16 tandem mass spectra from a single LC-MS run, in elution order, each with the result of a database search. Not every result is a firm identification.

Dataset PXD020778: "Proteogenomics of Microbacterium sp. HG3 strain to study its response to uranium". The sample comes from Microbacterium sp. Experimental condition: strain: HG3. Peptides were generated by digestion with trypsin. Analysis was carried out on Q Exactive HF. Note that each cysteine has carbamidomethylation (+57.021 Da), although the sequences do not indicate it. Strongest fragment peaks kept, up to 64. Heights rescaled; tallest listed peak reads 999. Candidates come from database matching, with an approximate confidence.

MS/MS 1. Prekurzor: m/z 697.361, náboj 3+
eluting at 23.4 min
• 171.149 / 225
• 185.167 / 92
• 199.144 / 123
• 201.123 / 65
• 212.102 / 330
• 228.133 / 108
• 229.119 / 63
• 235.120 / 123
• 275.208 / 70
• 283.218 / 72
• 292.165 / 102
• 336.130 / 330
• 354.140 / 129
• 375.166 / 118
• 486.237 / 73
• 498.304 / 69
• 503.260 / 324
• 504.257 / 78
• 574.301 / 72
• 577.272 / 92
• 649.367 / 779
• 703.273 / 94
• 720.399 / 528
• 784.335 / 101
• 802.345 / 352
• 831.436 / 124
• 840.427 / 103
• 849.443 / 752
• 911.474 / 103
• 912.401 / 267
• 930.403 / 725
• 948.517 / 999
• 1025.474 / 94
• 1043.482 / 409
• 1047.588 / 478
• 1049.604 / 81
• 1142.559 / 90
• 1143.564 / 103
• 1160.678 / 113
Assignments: 275.208 is y(2)+ +KK; 649.367 is y(5)+ +PNY; 720.399 is y(6)+ +A; 849.443 is y(7)+ +E; 948.517 is y(8)+ +V; 1047.588 is y(9)+ +V; 1160.678 is y(10)+ +I; 354.140 is b(3)+ +ESH; 703.273 is b(6)+ +PHD; 802.345 is b(7)+ +V; 930.403 is b(8)+ +Q; 1043.482 is b(9)+ +I; 1142.559 is b(10)+ +V; 831.436 is y(7)-H2O+; 336.130 is b(3)-H2O+; 784.335 is b(7)-H2O+; 912.401 is b(8)-H2O+; 1025.474 is b(9)-H2O+; 171.149 is int VV-CO; 199.144 is int VV; 201.123 is int VE-CO; 212.102 is int PN; 228.133 is int VQ; 229.119 is int VE; 235.120 is int HP; 292.165 is int YK; 375.166 is int PNY; 503.260 is int PNYK; 577.272 is int PHDVQ; 1143.564 is b(10)+ isotope
Best candidate: ESHPHDVQIVVEAPNYKK (high)
Bonds covered: 10 of 17

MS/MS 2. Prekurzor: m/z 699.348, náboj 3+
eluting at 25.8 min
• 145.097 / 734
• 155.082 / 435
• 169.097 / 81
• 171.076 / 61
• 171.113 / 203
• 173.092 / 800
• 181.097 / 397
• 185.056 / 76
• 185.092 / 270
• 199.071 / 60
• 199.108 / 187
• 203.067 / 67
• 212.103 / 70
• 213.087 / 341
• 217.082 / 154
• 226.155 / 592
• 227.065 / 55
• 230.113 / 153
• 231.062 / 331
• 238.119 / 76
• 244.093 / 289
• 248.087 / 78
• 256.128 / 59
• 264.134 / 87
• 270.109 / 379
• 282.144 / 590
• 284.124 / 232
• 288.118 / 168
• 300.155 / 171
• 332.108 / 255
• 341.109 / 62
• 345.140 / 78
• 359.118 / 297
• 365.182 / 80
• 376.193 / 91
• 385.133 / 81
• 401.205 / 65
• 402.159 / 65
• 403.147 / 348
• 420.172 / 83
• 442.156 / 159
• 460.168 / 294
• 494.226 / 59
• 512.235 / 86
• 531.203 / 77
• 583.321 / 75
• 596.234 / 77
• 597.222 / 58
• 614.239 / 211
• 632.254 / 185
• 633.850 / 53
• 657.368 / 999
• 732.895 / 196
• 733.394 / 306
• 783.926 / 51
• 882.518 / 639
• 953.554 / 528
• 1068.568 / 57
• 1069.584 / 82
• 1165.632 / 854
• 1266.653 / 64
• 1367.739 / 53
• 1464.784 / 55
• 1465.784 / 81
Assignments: 376.193 is y(4)+; 657.368 is y(7)+ +PAL; 882.518 is y(9)+ +PK; 953.554 is y(10)+ +A; 1165.632 is y(12)+ +PD; 583.321 is y(12)++; 633.850 is y(13)++ +T; 1367.739 is y(14)+ +T; 1464.784 is y(15)+ +P; 732.895 is y(15)++; 173.092 is b(2)+ +AT; 288.118 is b(3)+ +D; 403.147 is b(4)+ +D; 531.203 is b(5)+ +Q; 632.254 is b(6)+ +T; 155.082 is b(2)-H2O+; 270.109 is b(3)-H2O+; 385.133 is b(4)-H2O+; 614.239 is b(6)-H2O+; 145.097 is a(2)+; 169.097 is int AP; 171.113 is int LG; 181.097 is int TP-H2O; 185.092 is int PD-CO; 199.071 is int TD-H2O; 199.108 is int TP; 203.067 is int DD-CO; 212.103 is int QT-H2O; 213.087 is int PD; 217.082 is int TD; 226.155 is int PK; 230.113 is int QT; 231.062 is int DD; 244.093 is int DQ; 282.144 is int TPT-H2O; 284.124 is int PDA; 300.155 is int TPT; 332.108 is int TDD; 345.140 is int DQT; 359.118 is int DDQ; 401.205 is int TPTT; 460.168 is int TDDQ; 512.235 is int PTTPD; 733.394 is y(15)++ isotope; 1465.784 is y(15)+ isotope
Best candidate: ATDDQTPTTPDAPKPALGGSR (high)
Bonds covered: 12 of 20

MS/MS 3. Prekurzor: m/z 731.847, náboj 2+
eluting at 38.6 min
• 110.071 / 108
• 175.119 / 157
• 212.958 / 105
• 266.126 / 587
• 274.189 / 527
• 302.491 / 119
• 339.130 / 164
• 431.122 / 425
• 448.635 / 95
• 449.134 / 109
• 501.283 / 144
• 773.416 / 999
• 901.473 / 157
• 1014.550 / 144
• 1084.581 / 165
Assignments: 175.119 is y(1)+ +R; 274.189 is y(2)+ +V; 773.416 is y(7)+; 901.473 is y(8)+ +Q; 1014.550 is y(9)+ +I; 449.134 is b(4)+; 431.122 is b(4)-H2O+
Best candidate: EDGM(ox)IQPSSIDVR (fairly high)
Bonds covered: 5 of 12
From protein: dCTP deaminase, dUMP-forming (dcd, A0A4Y4B928)

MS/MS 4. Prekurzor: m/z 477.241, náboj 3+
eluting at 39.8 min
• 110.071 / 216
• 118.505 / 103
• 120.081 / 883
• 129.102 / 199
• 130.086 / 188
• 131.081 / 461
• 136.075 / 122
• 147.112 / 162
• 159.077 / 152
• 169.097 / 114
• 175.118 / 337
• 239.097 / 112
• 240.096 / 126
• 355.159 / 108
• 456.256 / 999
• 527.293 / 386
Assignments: 175.118 is y(1)+ +R; 456.256 is y(4)+ +PSP; 527.293 is y(5)+ +A; 159.077 is b(2)+ +SA; 131.081 is a(2)+; 169.097 is int PA; 355.159 is int PAAD; 120.081 is imm. F
Best candidate: SAFGPAADSVAPSPR (fairly high)
Bonds covered: 4 of 14

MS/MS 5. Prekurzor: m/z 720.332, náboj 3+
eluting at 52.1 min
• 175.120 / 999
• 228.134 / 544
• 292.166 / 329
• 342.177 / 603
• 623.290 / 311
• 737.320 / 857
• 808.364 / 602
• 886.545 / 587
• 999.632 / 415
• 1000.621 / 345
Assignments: 175.120 is y(1)+ +R; 623.290 is y(5)+; 737.320 is y(6)+ +N; 808.364 is y(7)+ +A; 292.166 is b(2)+ +YK; 228.134 is int GLG
Best candidate: YKGLGEM(ox)DAEQLANTTMDR (fairly high)
Bonds covered: 5 of 18

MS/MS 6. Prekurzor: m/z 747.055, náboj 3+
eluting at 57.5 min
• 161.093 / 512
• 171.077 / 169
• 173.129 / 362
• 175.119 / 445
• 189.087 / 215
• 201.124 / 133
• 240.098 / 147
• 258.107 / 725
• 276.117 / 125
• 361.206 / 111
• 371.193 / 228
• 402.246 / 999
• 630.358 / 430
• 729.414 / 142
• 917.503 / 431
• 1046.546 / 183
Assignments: 175.119 is y(1)+ +R; 402.246 is y(4)+ +GGL; 630.358 is y(6)+ +LD; 917.503 is y(9)+ +STV; 1046.546 is y(10)+ +E; 189.087 is b(2)+ +TS; 276.117 is b(3)+ +S; 171.077 is b(2)-H2O+; 258.107 is b(3)-H2O+; 371.193 is b(4)-H2O+; 161.093 is a(2)+; 173.129 is int SL-CO; 201.124 is int SL
Best candidate: TSSLLVGHFNHESTVLDGGLR (fairly high)
Bonds covered: 7 of 20

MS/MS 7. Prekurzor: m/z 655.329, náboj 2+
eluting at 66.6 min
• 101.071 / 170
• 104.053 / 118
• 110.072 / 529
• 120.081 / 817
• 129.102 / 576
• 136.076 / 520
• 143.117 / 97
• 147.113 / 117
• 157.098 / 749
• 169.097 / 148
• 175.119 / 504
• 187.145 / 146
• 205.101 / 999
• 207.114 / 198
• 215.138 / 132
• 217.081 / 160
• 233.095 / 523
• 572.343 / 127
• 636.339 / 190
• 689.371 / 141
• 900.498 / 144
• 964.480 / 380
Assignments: 147.113 is y(1)+ +K; 636.339 is y(6)+; 964.480 is y(9)+ +DNV; 233.095 is b(2)+ +TM; 129.102 is y(1)-H2O+; 572.343 is y(6)-CH4SO+; 205.101 is a(2)+; 104.053 is imm. M
Best candidate: TMIDNVAM(ox)SLAK (fairly high)
Bonds covered: 4 of 11

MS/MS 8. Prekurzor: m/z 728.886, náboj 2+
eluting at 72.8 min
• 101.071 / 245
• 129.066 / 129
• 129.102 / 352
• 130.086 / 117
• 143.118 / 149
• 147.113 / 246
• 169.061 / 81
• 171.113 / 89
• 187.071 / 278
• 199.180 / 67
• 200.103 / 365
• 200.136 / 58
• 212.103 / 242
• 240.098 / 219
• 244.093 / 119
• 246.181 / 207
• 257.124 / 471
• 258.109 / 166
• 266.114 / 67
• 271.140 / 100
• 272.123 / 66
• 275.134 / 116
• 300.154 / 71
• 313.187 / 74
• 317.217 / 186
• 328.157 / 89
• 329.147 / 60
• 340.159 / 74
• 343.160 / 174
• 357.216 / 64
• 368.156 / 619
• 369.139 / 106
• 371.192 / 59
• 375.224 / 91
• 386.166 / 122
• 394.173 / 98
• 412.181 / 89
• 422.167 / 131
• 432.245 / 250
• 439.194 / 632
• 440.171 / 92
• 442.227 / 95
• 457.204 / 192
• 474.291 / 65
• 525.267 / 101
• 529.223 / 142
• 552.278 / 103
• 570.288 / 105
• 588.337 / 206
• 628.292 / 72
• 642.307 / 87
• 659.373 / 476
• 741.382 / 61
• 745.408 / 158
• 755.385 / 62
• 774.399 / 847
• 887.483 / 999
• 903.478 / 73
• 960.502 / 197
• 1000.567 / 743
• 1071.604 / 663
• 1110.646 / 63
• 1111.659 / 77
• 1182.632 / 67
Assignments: 147.113 is y(1)+ +K; 246.181 is y(2)+ +V; 317.217 is y(3)+ +A; 432.245 is y(4)+ +D; 588.337 is y(6)+ +GV; 659.373 is y(7)+ +A; 774.399 is y(8)+ +D; 887.483 is y(9)+ +I; 1000.567 is y(10)+ +L; 1071.604 is y(11)+ +A; 187.071 is b(2)+ +EG; 258.109 is b(3)+ +A; 386.166 is b(4)+ +Q; 457.204 is b(5)+ +A; 570.288 is b(6)+ +L; 129.102 is y(1)-H2O+; 130.086 is y(1)-NH3+; 1182.632 is y(12)-NH3+; 169.061 is b(2)-H2O+; 240.098 is b(3)-H2O+; 368.156 is b(4)-H2O+; 369.139 is b(4)-NH3+; 439.194 is b(5)-H2O+; 552.278 is b(6)-H2O+; 129.066 is int GA; 143.118 is int AV-CO; 171.113 is int AV; 200.103 is int AQ; 244.093 is int DAG; 257.124 is int GAQ; 271.140 is int AQA; 272.123 is int GVD; 300.154 is int IDA; 313.187 is int QAL; 343.160 is int DAGV; 101.071 is imm. Q
Best candidate: EGAQALIDAGVDAVK (high)
Bonds covered: 12 of 14
Likely interfering peptide: AKLILTNEVAGLGSAGDVVEVK, charge 3, m/z 728.41; its peaks: 375.224 is y(3)+; 474.291 is y(4)+; 745.408 is y(7)+; 903.478 is y(9)+; 960.502 is y(10)+; 1110.646 is b(11)+

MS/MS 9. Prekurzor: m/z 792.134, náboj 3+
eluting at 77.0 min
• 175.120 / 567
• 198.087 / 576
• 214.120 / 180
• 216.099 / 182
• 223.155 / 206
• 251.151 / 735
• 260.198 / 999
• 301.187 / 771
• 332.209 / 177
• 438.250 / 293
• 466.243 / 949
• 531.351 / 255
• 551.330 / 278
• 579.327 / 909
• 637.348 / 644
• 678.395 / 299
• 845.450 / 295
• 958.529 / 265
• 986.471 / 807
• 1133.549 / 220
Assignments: 260.198 is y(2)+ +IK; 531.351 is y(5)+ +TGL; 216.099 is b(3)+ +ASG; 466.243 is b(5)+ +IH; 579.327 is b(6)+ +L; 678.395 is b(7)+ +V; 198.087 is b(3)-H2O+; 438.250 is a(5)+; 551.330 is a(6)+; 223.155 is int IH-CO; 251.151 is int IH
Best candidate: ASGIHLVLATQRPSVDVVTGLIK (fairly high)
Bonds covered: 6 of 22

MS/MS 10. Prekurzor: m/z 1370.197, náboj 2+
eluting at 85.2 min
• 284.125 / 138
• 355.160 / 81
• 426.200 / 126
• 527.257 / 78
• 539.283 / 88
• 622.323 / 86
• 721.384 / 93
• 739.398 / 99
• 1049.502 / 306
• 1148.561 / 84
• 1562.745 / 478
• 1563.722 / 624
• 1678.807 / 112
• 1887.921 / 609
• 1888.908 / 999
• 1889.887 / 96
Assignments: 1049.502 is y(9)+; 1148.561 is y(10)+ +V; 1562.745 is y(14)+; 1887.921 is y(17)+ +PID; 739.398 is b(8)+; 721.384 is b(8)-H2O+; 284.125 is int PDA; 355.160 is int PDAA; 426.200 is int PDAAA; 539.283 is int PDAAAL
Best candidate: VLTPDAAALPIDPTTDVPAGYTEQQR (low)

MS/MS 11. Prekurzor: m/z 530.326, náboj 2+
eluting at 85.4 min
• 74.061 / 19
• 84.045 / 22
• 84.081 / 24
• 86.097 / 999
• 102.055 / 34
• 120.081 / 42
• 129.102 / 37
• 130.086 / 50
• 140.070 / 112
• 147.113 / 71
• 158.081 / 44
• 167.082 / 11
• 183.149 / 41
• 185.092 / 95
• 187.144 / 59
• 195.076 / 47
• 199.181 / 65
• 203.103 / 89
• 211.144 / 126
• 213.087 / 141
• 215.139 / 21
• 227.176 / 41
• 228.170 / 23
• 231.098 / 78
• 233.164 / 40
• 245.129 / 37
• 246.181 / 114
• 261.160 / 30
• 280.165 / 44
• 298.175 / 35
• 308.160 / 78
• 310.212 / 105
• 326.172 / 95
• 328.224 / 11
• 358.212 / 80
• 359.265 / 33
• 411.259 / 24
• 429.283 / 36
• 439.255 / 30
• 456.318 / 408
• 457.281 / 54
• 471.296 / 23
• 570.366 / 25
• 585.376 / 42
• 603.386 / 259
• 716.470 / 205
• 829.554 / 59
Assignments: 147.113 is y(1)+ +K; 246.181 is y(2)+ +V; 359.265 is y(3)+ +L; 456.318 is y(4)+ +P; 603.386 is y(5)+ +F; 716.470 is y(6)+ +L; 829.554 is y(7)+ +I; 231.098 is b(2)+ +ET; 129.102 is y(1)-H2O+; 130.086 is y(1)-NH3+; 228.170 is y(2)-H2O+; 213.087 is b(2)-H2O+; 326.172 is b(3)-H2O+; 439.255 is b(4)-H2O+; 102.055 is a(1)+; 203.103 is a(2)+; 183.149 is int PL-CO; 187.144 is int TI-CO; 199.181 is int IL-CO; 211.144 is int PL; 215.139 is int TI; 227.176 is int IL; 233.164 is int LF-CO; 245.129 is int FP; 261.160 is int LF; 310.212 is int PLV; 328.224 is int TIL; 358.212 is int LFP; 457.281 is int FPLV; 471.296 is int ILFP; 74.061 is imm. T; 84.045 is imm. E-H2O; 84.081 is imm. K-NH3; 86.097 is imm. L/I; 120.081 is imm. F
Best candidate: ETILFPLVK (high)
Bonds covered: 7 of 8

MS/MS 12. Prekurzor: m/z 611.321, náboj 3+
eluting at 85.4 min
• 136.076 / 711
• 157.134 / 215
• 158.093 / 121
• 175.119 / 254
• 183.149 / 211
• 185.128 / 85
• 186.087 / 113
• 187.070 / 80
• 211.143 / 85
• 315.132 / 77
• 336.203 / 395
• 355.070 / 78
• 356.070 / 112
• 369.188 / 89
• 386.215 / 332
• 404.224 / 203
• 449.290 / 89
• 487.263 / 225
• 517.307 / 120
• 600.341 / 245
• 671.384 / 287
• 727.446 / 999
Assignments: 175.119 is y(1)+ +R; 404.224 is y(4)+ +ASA; 517.307 is y(5)+ +I; 727.446 is y(7)+ +PL; 186.087 is b(2)+ +NA; 315.132 is b(3)+ +E; 386.215 is y(4)-H2O+; 158.093 is a(2)+; 157.134 is int AL-CO; 183.149 is int LP-CO; 185.128 is int AL; 211.143 is int LP; 136.076 is imm. Y
Best candidate: NAEVDGTAYALPLIASAR (fairly high)
Bonds covered: 6 of 17
From protein: Solute-binding protein (MLI01_00560, A0A4Y4B0A1)

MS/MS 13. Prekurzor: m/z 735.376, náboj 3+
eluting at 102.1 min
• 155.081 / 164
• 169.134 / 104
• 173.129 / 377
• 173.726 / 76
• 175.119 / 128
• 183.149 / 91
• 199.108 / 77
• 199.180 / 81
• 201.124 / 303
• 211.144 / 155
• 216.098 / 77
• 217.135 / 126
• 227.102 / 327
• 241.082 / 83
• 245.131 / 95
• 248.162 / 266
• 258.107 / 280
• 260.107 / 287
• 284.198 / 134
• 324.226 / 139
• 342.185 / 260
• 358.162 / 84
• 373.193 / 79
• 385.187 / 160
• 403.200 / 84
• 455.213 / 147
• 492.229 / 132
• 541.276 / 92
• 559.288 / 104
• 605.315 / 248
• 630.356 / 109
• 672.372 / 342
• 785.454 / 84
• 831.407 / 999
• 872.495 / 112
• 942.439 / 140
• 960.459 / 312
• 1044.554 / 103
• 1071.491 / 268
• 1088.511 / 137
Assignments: 248.162 is y(2)+ +TK; 492.229 is y(4)+ +DE; 605.315 is y(5)+ +L; 831.407 is y(7)+ +PE; 960.459 is y(8)+ +E; 1088.511 is y(9)+ +Q; 201.124 is b(2)+ +LS; 872.495 is b(9)+; 942.439 is y(8)-H2O+; 1071.491 is y(9)-NH3+; 173.129 is a(2)+; 155.081 is int PG; 199.108 is int EP-CO; 217.135 is int LM-CO; 227.102 is int EP; 245.131 is int LM; 258.107 is int QE; 260.107 is int MQ; 284.198 is int GIL; 358.162 is int ELD; 373.193 is int LMQ; 403.200 is int PGFT; 455.213 is int PELD; 559.288 is int PGFTVG
Best candidate: LSPGFTVGILMQEPELDETK (fairly high)
Bonds covered: 8 of 19
From protein: Energy-dependent translational throttle protein EttA (ettA, A0ACD4B1E5)

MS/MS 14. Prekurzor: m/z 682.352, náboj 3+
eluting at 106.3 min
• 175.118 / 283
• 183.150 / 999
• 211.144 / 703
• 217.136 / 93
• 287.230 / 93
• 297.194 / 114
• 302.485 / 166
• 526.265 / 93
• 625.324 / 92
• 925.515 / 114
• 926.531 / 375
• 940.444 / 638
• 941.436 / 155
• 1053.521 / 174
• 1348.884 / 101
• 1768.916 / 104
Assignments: 175.118 is y(1)+ +R; 526.265 is y(4)+ +TSY; 625.324 is y(5)+ +V; 940.444 is y(8)+ +GEE; 1053.521 is y(9)+ +I; 211.144 is b(2)+ +LP; 183.150 is a(2)+
Best candidate: LPIMEALSHIGEEVTSYR (fairly high)
Bonds covered: 6 of 17
From protein: Chromosomal replication initiator protein DnaA (dnaA, A0ACD4B6B5)

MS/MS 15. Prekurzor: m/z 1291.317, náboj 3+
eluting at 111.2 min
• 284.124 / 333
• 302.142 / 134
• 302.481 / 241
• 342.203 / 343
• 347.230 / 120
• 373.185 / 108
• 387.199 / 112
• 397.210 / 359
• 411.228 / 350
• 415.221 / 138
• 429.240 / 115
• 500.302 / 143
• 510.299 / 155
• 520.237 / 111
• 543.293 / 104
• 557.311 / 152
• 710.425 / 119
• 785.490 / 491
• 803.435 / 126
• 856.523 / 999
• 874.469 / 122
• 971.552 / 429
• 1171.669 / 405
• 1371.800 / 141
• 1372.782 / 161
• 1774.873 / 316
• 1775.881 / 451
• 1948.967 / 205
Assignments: 347.230 is y(3)+ +TVK; 785.490 is y(7)+; 856.523 is y(8)+ +A; 971.552 is y(9)+ +D; 1171.669 is y(11)+ +TV; 1371.800 is y(13)+ +SI; 342.203 is b(3)+ +ILD; 429.240 is b(4)+ +S; 803.435 is b(8)+; 411.228 is b(4)-H2O+; 510.299 is b(5)-H2O+; 284.124 is int DAP; 415.221 is int LDSV
Best candidate: ILDSVFAGLAFYDGDGALVNDM(ox)AESITVDAPNKVTVK (fairly high)
Bonds covered: 9 of 36
From protein: ABC transporter substrate-binding protein (MLI01_17770, A0A4Y4B843)

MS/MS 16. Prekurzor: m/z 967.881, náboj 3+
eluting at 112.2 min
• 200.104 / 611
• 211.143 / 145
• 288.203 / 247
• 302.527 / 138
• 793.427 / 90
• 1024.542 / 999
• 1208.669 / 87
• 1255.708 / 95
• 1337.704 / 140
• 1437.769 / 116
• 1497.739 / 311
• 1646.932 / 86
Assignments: 1024.542 is y(10)+; 1208.669 is y(12)+ +AL; 1337.704 is y(13)+ +E; 1255.708 is b(13)+; 211.143 is b(4)-NH3++
Best candidate: VLKPAASTLAGVM(ox)PLVEALPEILGEGGPR (low)